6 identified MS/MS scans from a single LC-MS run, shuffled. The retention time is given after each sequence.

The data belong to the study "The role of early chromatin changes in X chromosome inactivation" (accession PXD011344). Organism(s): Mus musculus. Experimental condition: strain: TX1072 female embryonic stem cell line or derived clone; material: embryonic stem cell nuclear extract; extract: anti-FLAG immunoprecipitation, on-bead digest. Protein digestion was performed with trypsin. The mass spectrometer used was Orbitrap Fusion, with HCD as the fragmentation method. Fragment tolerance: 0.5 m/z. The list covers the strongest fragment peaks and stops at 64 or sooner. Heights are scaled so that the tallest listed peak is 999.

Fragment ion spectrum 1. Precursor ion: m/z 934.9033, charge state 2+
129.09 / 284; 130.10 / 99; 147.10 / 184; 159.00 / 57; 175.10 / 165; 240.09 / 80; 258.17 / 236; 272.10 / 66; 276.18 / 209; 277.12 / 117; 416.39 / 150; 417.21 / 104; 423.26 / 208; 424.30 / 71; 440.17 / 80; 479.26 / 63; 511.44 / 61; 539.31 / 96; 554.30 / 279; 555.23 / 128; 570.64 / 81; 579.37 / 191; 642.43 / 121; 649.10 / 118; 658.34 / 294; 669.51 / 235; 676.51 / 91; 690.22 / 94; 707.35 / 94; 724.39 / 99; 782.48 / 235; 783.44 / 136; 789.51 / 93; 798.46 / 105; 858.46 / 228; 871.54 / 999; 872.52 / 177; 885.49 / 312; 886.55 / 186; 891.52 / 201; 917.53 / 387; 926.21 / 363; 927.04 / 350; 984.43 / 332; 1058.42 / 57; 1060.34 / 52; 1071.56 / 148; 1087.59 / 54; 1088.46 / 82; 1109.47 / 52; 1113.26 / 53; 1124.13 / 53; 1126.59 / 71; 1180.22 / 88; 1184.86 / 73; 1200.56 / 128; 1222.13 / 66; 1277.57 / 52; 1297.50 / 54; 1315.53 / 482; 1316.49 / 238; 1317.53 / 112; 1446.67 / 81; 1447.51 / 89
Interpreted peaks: 1315.53 [b13] | 926.21 [precursor-H2O 2+] | 984.43 [b10] | 885.49 [y7] | 658.34 [b13 2+] | 129.09 [y1-H2O or a1] | 554.30 [y4] | 1316.49 [b13 M+1] | 258.17 [a2 or y2-H2O] | 782.48 [b8] | 669.51 [y5] | 276.18 [y2] | 423.26 [y3 or b4-NH3] | 579.37 [b6-NH3] | 886.55 [y7 M+1] | 147.10 [y1] | 1071.56 [b11] | 783.44 [b8 M+1] | 555.23 [y4 M+1] | 1200.56 [b12] | 798.46 [y6] | 539.31 [b5] | 1447.51 [b14 M+1] | 1446.67 [b14] | 440.17 [b4] | 511.44 [a5] | 1087.59 [y9] | 1297.50 [b13-H2O]
Suggested sequence: REGPVGGESDSEDMFEK, high, 99%
RT (min): 24.4

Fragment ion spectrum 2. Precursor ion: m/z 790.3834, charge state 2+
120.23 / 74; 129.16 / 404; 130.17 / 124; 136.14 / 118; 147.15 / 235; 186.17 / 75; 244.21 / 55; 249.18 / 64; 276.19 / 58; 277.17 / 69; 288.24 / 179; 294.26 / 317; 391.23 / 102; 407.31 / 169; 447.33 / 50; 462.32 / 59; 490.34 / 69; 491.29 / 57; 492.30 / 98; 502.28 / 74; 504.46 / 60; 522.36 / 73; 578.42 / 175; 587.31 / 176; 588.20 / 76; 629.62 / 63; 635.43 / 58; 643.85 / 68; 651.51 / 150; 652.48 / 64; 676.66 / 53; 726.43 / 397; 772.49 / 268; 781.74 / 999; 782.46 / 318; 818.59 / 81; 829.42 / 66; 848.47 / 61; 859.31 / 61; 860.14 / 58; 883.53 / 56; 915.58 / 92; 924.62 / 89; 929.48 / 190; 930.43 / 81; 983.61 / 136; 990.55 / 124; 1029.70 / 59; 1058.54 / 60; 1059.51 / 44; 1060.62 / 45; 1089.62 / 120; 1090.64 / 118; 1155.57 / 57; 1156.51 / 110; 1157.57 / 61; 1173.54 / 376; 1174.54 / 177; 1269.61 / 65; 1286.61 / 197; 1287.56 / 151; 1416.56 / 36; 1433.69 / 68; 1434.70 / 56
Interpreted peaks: 781.74 [precursor-H2O 2+] | 129.16 [y1-H2O] | 726.43 [y12 2+] | 1173.54 [b10] | 294.26 [y2] | 147.15 [y1] | 1286.61 [b11] | 929.48 [b8] | 1174.54 [b10 M+1] | 587.31 [b10 2+] | 578.42 [b10-H2O 2+] | 407.31 [y3] | 1287.56 [b11 M+1] | 651.51 [y5] | 1156.51 [b10-NH3] | 930.43 [b8 M+1] | 120.23 [Imm-F] | 522.36 [y4] | 277.17 [y2-NH3] | 643.85 [b11 2+] | 1269.61 [b11-NH3] | 652.48 [y5 M+1] | 1157.57 [b10-NH3 M+1] | 504.46 [y4-H2O] | 1058.54 [b9] | 276.19 [y2-H2O] | 1155.57 [b10-H2O] | 1059.51 [b9 M+1]
Suggested sequence: QEAERLSDEDLFK, high, 99%
RT (min): 34.4

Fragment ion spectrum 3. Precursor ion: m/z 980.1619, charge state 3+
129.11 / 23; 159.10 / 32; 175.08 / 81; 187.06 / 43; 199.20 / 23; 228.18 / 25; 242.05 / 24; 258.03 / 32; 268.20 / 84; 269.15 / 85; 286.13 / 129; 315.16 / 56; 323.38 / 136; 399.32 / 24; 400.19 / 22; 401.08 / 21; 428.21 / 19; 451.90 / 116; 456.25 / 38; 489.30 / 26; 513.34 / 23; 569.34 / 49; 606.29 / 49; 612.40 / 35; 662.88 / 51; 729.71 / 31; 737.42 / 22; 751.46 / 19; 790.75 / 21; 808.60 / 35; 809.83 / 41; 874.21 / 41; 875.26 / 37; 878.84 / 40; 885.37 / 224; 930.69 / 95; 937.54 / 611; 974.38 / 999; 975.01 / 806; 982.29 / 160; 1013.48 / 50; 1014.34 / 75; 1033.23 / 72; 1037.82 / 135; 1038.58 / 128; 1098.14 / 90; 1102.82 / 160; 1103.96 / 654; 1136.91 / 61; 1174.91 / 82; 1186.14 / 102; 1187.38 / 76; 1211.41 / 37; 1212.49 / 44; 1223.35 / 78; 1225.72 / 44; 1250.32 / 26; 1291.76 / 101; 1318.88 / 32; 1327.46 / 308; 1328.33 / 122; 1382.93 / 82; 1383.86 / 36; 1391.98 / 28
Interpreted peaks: 974.38 [precursor-H2O 3+] | 937.54 [y23 3+] | 1327.46 [y22 2+] | 323.38 [y4 2+] | 286.13 [b2] | 451.90 [y6 2+] | 269.15 [b2-NH3] | 268.20 [b2-H2O] | 1382.93 [b23 2+] | 175.08 [y1] | 662.88 [b12 2+] | 569.34 [b5] | 606.29 [b11 2+] | 1225.72 [b21 2+] | 1211.41 [b11] | 159.10 [Imm-W] | 258.03 [a2] | 489.30 [y3] | 1250.32 [y20 2+]
Suggested sequence: ERPGEQSEVAQLIQQTLEQERWQR, high, 99%
RT (min): 77.4

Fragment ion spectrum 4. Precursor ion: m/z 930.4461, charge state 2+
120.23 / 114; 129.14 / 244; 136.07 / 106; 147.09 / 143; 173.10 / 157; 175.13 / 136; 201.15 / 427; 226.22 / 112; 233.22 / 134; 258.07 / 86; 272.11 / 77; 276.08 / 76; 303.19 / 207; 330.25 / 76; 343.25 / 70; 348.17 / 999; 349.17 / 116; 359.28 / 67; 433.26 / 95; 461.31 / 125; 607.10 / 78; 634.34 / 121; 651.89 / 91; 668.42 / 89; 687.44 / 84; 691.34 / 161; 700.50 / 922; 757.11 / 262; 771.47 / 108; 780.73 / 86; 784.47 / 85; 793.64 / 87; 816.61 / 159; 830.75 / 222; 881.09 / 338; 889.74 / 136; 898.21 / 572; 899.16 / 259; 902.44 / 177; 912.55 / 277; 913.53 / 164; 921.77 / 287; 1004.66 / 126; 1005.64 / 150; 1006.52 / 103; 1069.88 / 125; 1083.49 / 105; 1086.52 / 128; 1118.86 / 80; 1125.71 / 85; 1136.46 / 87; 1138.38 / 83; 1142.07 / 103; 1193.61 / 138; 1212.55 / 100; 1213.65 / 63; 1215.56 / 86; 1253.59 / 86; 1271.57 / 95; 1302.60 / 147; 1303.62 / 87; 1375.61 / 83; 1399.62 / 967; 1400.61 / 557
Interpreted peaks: 348.17 [b3] | 1399.62 [y12] | 700.50 [y12 2+] | 1400.61 [y12 M+1] | 201.15 [b2] | 912.55 [y7] | 757.11 [y13 2+] | 129.14 [y1-H2O] | 913.53 [y7 M+1] | 173.10 [a2] | 1302.60 [y11] | 147.09 [y1] | 1086.52 [y9] | 461.31 [b4] | 634.34 [y5] | 120.23 [Imm-F] | 136.07 [Imm-Y] | 433.26 [a4] | 651.89 [y11 2+] | 1303.62 [y11 M+1] | 258.07 [y2-H2O] | 1215.56 [y10] | 276.08 [y2] | 330.25 [b3-H2O]
Suggested sequence: SLFIPSESSYDRCVEK, high, 99%
RT (min): 46.7

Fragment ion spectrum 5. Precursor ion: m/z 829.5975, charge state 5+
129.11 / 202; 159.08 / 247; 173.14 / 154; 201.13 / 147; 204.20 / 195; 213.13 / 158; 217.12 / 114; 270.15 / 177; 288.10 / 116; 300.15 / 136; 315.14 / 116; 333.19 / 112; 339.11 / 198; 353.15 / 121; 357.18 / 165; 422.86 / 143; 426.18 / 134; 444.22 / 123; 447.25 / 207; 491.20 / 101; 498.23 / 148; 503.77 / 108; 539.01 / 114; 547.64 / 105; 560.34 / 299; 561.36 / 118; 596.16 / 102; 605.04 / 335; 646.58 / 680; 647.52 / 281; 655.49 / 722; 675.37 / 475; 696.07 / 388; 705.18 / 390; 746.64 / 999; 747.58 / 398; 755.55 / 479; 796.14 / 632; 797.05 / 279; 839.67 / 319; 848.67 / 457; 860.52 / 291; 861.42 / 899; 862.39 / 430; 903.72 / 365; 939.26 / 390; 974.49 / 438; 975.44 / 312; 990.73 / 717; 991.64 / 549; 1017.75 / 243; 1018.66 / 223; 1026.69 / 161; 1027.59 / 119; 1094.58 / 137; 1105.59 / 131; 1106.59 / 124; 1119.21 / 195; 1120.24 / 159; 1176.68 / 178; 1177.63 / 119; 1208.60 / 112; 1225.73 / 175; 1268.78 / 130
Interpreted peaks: 746.64 [y22 3+] | 861.42 [y7] | 655.49 [b12 2+] | 755.55 [b14 2+] | 675.37 [y6] | 848.67 [b16 2+] | 974.49 [y8] | 862.39 [y7 M+1] | 705.18 [b13 2+] | 939.26 [y18 2+] | 903.72 [y17 2+] | 605.04 [b11 2+] | 975.44 [y8 M+1] | 560.34 [y5] | 159.08 [Imm-W] | 1017.75 [b20-H2O 2+ or y30 3+] | 447.25 [y4] | 129.11 [y1-H2O] | 204.20 [y2] | 1119.21 [y22 2+] | 1176.68 [y10 or y23 2+] | 1026.69 [b20 2+] | 1094.58 [b10] | 1105.59 [y9] | 1268.78 [y25 2+] | 353.15 [b3] | 561.36 [y5 M+1] | 315.14 [y3-H2O] | 1208.60 [b11] | 333.19 [y3] | 491.20 [b9 2+]
Suggested sequence: TNHIGHTGYLNTVTVSPDGSLCASGGKDGQAMLWDLNEGK, high, 99%
RT (min): 64.3

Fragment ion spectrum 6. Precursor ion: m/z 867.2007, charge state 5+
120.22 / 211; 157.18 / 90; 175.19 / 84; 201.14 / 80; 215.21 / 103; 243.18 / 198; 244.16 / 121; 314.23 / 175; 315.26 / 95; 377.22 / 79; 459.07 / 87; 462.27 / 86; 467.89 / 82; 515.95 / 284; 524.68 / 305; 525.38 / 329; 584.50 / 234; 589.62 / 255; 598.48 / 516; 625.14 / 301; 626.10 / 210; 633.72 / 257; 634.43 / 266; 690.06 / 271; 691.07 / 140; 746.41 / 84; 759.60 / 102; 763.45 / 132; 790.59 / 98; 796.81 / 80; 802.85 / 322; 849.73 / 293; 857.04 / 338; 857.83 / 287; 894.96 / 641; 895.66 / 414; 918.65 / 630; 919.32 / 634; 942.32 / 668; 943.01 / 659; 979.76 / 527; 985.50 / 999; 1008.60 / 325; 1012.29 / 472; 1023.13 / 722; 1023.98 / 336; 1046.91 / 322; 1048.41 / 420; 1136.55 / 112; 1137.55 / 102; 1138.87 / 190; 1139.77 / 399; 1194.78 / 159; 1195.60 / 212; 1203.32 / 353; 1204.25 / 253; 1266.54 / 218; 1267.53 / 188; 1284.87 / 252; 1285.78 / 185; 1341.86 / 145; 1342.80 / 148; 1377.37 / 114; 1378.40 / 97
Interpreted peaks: 985.50 [y25 3+ or b25 3+] | 1023.13 [y26 3+] | 942.32 [y24 3+] | 894.96 [y22 3+] | 918.65 [y23 3+] | 598.48 [b9 2+] | 1048.41 [b8] | 1203.32 [y20 2+] | 857.04 [y21 3+] | 1008.60 [y8] | 1046.91 [y27 3+] | 524.68 [b8 2+] | 690.06 [y11 2+] | 633.72 [b10 2+] | 1284.87 [y21 2+] | 1266.54 [b10] | 1195.60 [b9] | 120.22 [Imm-F] | 243.18 [b2-NH3] | 1138.87 [y19 2+] | 1267.53 [b10 M+1] | 1341.86 [y22 2+] | 763.45 [y6] | 1377.37 [y23 2+] | 1136.55 [y9] | 1137.55 [y9 M+1] | 790.59 [b13 2+] | 157.18 [y1-H2O] | 175.19 [y1] | 467.89 [b7 2+] | 377.22 [y3]
Suggested sequence: QMREMEENFALEAANYQDTIGRLQDEIQNMKEEMAR, high, 98%
RT (min): 95.8